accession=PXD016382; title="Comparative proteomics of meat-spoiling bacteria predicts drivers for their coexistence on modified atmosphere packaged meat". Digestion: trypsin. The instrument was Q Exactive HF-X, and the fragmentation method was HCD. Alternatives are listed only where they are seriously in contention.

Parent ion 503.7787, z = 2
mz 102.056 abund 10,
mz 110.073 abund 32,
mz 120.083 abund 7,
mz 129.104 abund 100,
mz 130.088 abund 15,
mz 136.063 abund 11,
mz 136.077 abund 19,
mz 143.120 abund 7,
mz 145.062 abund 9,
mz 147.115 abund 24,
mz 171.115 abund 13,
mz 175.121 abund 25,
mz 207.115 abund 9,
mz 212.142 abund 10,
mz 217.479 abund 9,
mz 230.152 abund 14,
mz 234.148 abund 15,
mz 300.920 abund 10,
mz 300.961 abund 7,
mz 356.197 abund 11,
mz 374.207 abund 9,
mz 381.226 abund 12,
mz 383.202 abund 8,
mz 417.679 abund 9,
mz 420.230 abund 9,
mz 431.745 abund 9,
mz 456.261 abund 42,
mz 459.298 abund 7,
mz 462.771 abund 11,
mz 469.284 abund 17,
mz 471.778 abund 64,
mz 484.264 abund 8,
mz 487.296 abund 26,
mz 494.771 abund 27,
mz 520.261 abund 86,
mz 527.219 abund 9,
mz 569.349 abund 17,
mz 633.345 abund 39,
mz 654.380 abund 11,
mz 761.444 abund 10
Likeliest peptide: SGTKLPM(ox)TR
Estimated confidence: very likely, 95%
Theoretical neutral mass: 1005.5277 Da | Intensity explained: 52% | Bonds covered: 5 of 8 | Precursor neutral mass: 1005.543 Da | Cleavage: one end was not made by the enzyme | Stretches of unproven order: S1-G2, P6-T8
Peak identities:
* 145.062 = b2
* 175.121 = y1
* 356.197 = b4-18
* 374.207 = b4
* 381.226 = y6^2
* 431.745 = y7^2
* 456.261 = y4-64
* 459.298 = a5
* 469.284 = b5-18
* 471.778 = precursor-64^2
* 487.296 = b5
* 494.771 = precursor-18^2
* 520.261 = y4
* 569.349 = y5-64
* 633.345 = y5
* 761.444 = y6